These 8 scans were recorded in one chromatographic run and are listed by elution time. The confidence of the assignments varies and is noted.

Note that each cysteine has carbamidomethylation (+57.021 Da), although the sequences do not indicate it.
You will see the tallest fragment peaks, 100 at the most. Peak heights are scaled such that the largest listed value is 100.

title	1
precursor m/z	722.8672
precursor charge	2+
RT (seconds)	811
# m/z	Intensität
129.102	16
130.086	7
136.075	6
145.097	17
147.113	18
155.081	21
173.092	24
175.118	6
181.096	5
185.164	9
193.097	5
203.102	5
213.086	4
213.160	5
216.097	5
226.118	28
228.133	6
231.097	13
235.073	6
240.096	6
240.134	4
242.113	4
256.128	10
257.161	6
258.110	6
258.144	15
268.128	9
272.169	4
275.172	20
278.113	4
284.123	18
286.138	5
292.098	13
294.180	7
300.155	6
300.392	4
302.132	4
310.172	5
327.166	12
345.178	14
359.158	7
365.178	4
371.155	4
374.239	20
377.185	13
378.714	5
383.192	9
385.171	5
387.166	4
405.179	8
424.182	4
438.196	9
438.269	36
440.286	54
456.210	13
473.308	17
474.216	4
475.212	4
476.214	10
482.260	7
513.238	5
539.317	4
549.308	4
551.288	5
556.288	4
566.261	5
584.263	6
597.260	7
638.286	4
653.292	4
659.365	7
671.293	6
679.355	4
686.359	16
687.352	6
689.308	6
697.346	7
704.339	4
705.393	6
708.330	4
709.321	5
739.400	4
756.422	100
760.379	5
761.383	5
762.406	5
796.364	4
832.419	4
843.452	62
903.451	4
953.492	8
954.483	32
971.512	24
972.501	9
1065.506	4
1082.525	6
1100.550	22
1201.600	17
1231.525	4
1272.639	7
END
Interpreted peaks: 129.102 y1-18, 130.086 y1-17, 145.097 a2, 147.113 y1, 155.081 b2-18, 173.092 b2, 203.102 int TE-28, 213.086 int TE-18, 216.097 int QS, 226.118 b3-18, 228.133 int VQ, 231.097 int TE, 240.096 int EQ-18, 242.113 int SPG, 257.161 y2-18, 258.110 int EQ, 258.144 y2-17, 268.128 int GEV-18, 275.172 y2, 284.123 int PGE, 286.138 int GEV, 302.132 int ATE, 327.166 b4-18, 345.178 b4, 359.158 int TEQ, 371.155 int SPGE, 374.239 y3, 378.714 y7^2+, 383.192 int PGEV, 456.210 b5-18, 473.308 y4, 474.216 b5, 482.260 int PGEVV, 584.263 b6-18, 659.365 y6, 671.293 b7-18, 687.352 y13^2+, 689.308 b7, 739.400 y7-17, 756.422 y7, 843.452 y8, 953.492 y9-18, 954.483 y9-17, 971.512 y9, 1100.550 y10, 1201.600 y11, 1272.639 y12
Suggested sequence: ATATEQSPGEVVQK (99%)
Formula: C60H101N17O24
Matched intensity: 64%
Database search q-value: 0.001

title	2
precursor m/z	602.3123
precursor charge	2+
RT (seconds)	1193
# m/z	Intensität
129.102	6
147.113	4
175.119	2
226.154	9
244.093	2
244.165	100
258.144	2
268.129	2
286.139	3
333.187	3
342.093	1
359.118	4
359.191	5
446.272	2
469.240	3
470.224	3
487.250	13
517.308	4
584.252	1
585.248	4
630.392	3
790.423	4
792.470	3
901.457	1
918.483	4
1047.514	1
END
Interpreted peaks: 129.102 a1, 175.119 y1, 258.144 a2, 268.129 b2-18, 286.139 b2, 333.187 y3, 446.272 y4, 517.308 y5, 630.392 y6, 790.423 y7, 901.457 y8-17, 918.483 y8, 1047.514 y9
Suggested sequence: [+27.9949]-KEQCLALGTR (55%); K[+27.9949]EQCLALGTR (25%)

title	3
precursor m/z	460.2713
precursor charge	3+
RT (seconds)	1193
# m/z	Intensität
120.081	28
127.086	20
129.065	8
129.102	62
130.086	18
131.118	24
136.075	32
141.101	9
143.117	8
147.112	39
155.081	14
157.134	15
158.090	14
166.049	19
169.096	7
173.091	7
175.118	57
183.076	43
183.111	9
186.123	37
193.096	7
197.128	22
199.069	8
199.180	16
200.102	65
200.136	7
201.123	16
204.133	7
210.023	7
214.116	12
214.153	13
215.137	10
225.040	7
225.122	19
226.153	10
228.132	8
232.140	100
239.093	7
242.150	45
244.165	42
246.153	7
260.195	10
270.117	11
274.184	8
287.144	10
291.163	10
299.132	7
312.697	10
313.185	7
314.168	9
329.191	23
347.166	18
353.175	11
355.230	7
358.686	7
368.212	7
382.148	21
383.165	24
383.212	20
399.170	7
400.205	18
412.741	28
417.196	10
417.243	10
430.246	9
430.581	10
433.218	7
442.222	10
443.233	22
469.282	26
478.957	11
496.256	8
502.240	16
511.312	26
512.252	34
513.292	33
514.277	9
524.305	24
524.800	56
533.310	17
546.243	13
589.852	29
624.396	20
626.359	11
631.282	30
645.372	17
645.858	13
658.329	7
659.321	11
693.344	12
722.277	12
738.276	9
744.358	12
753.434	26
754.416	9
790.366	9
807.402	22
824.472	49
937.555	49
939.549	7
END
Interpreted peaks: 158.090 y1-17, 175.118 y1, 183.076 b2-17, 200.102 b2, 246.153 y2, 312.697 y5^2+, 313.185 b3, 314.168 int LAE, 355.230 int LQL, 368.212 y6-18^2+, 383.212 y3, 412.741 y7^2+, 469.282 y8^2+, 511.312 y4, 524.305 y9-18^2+, 524.800 y9-17^2+, 533.310 y9^2+, 589.852 y10^2+, 624.396 y5, 645.372 y11-17^2+, 753.434 y6, 754.416 b7, 824.472 y7, 937.555 y8
Suggested sequence: AQLQLAEIKHAR isolated at M+1 (99%)
Formula: C60H104N20O17
Matched intensity: 33%
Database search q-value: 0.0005

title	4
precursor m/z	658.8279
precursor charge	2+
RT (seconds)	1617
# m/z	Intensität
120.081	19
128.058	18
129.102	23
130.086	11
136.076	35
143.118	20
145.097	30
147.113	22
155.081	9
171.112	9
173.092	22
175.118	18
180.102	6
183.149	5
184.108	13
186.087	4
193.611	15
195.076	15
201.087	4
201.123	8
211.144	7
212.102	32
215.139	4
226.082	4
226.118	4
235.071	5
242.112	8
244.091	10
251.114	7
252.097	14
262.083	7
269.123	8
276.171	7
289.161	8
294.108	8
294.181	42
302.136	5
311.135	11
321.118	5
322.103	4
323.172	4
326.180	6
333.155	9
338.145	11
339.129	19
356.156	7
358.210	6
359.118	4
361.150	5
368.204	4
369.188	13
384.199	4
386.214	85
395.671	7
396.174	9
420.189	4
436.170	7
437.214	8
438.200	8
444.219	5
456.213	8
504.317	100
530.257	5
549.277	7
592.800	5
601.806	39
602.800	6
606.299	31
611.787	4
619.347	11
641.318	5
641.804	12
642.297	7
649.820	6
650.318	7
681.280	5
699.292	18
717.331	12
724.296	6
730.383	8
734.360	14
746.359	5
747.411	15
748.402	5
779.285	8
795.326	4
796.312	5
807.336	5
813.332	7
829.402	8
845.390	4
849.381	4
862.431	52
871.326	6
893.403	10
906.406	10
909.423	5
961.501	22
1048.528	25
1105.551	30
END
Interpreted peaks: 120.081 immonium F, 129.102 y1-18, 130.086 y1-17, 147.113 y1, 155.081 int PG, 183.149 int PI-28, 184.108 a2, 195.076 b2-17, 211.144 int PI, 212.102 b2, 242.112 int PGS, 244.091 int N[+0.9840]Q, 251.114 b3-18, 252.097 b3-17, 269.123 b3, 276.171 y2-18, 294.181 y2, 302.136 int SVN[+0.9840], 338.145 b4-18, 339.129 b4-17, 356.156 b4, 358.210 int PIF, 359.118 int N[+0.9840]QD, 437.214 b5-18, 438.200 b5-17, 504.317 y4, 592.800 y11-18^2+, 601.806 y11^2+, 619.347 y5, 649.820 precursor-18^2+, 650.318 precursor-17^2+, 681.280 b7-17, 730.383 y6-17, 795.326 b8-18, 796.312 b8-17, 813.332 b8, 862.431 y7, 961.501 y8, 1048.528 y9, 1105.551 y10
Suggested sequence: NPGSVN[+0.9840]QDPIFK (98%)
Formula: C58H89N15O20
Matched intensity: 51%

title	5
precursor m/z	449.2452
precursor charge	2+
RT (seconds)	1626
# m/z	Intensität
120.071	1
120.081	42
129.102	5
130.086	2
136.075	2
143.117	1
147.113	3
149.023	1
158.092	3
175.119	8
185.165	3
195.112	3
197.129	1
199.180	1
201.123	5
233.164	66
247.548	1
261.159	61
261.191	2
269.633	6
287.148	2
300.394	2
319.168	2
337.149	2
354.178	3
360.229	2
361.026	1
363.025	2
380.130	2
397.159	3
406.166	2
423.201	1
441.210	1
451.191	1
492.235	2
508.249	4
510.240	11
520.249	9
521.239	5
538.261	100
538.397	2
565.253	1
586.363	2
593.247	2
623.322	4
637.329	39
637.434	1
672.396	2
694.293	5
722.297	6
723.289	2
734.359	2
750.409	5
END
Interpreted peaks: no ion series assigned
Suggested sequence: no confident match

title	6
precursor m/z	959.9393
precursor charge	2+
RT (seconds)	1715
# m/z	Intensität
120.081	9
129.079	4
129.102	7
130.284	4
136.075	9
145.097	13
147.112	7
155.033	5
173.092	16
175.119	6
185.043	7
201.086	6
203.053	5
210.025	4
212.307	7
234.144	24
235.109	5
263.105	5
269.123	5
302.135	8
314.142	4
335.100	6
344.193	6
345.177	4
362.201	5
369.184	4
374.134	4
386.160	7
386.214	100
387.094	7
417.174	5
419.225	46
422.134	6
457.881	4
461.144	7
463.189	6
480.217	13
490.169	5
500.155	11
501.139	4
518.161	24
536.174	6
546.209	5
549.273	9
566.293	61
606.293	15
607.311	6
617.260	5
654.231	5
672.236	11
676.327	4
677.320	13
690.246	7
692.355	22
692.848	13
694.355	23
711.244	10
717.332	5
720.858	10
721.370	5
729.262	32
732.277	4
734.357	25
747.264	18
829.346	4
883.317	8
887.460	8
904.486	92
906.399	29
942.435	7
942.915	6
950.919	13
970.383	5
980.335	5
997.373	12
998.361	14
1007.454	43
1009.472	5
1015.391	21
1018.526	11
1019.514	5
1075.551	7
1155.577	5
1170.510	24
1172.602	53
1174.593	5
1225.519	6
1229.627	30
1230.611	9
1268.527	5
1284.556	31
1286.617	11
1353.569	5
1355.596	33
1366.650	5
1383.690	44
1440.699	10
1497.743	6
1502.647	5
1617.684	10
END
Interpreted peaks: 120.081 immonium F, 129.102 y1-18, 147.112 y1, 234.144 y2, 269.123 int PGN, 335.100 int GGGM[+31.9898], 344.193 y3-18, 345.177 y3-17, 362.201 y3, 419.225 y4, 422.134 b5, 461.144 b6-18, 480.217 int PGGPGN, 518.161 b7-18, 536.174 b7, 549.273 y5-17, 566.293 y5, 672.236 b9-18, 677.320 y6-17, 690.246 b9, 692.355 y14^2+, 694.355 y6, 720.858 y15^2+, 729.262 b10-18, 747.264 b10, 887.460 y8-17, 904.486 y8, 950.919 precursor-18^2+, 997.373 b13-18, 998.361 b13-17, 1015.391 b13, 1018.526 y9, 1075.551 y10, 1155.577 y11-17, 1172.602 y11, 1225.519 b15, 1229.627 y12, 1353.569 b16, 1366.650 y14-17, 1383.690 y14, 1440.699 y15, 1497.743 y16
Suggested sequence: SGGGM[+31.9898]GGPGGPGNPLQFGQSK (85%)
Formula: C79H123N25O29S
Matched intensity: 54%
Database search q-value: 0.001

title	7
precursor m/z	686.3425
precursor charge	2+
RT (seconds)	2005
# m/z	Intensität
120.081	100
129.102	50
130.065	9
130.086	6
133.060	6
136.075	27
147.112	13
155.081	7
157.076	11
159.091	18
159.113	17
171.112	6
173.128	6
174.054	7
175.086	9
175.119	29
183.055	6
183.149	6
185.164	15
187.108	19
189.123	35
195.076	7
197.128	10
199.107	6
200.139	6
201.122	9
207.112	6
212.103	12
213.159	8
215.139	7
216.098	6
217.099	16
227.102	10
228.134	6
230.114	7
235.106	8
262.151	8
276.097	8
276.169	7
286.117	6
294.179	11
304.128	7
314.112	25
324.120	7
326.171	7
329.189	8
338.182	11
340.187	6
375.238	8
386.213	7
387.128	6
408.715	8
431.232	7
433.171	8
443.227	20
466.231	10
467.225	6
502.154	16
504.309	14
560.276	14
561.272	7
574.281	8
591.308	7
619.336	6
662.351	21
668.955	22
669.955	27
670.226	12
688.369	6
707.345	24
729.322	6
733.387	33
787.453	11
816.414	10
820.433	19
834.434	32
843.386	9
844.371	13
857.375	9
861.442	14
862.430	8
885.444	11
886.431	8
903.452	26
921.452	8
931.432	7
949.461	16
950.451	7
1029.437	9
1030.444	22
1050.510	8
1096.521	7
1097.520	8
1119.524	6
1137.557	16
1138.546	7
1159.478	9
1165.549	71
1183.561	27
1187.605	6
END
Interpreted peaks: 120.081 immonium F, 171.112 y2-18, 189.123 y2, 212.103 int SAA-18, 230.114 int SAA, 276.169 b2, 375.238 b3, 408.715 b8-18^2+, 574.281 b5-17, 591.308 b5, 662.351 b6, 733.387 b7, 816.414 b8-18, 834.434 b8, 903.452 b9-18, 921.452 b9, 1050.510 b10-18, 1096.521 y11, 1097.520 y11 isotope, 1165.549 b11-18, 1183.561 b11
Suggested sequence: KFVESAATSFS[+27.9949]VA (75%); KFVESAATS[+27.9949]FSVA (15%)

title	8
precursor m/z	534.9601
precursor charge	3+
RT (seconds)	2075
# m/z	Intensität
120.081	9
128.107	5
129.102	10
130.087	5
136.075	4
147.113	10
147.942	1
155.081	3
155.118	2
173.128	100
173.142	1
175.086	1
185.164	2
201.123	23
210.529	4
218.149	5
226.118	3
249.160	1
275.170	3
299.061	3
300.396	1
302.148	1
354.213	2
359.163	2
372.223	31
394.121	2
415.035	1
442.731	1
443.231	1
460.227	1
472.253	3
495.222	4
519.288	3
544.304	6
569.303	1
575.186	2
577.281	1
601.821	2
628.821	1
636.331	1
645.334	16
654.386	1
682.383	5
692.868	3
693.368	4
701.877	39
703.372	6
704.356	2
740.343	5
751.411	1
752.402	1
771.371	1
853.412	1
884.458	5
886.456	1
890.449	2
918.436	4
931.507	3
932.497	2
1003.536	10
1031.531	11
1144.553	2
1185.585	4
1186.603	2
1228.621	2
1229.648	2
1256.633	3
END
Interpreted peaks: 120.081 immonium F, 129.102 y1-18, 130.087 y1-17, 147.113 y1, 155.081 int PG, 173.128 a2, 201.123 b2, 218.149 y2, 226.118 int PGA, 275.170 y3, 302.148 int FPG, 354.213 y4-18, 372.223 y4, 472.253 int ISDR, 519.288 y5, 544.304 y9^2+, 601.821 y10^2+, 636.331 y11-18^2+, 645.334 y11^2+, 692.868 y12-18^2+, 693.368 b12^2+, 701.877 y12^2+, 751.411 y13^2+, 931.507 y8
Suggested sequence: TVISDRPLW[+15.9949]FPGAK (65%); TVISDRP[+15.9949]LWFPGAK (10%)

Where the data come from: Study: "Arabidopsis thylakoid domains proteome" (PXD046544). Biological source: Arabidopsis thaliana. Recorded for this sample: strain: Col-0; genotype: wild type; material: thylakoid grana fraction. The digestion used trypsin. How were the spectra acquired? On Q Exactive, using HCD.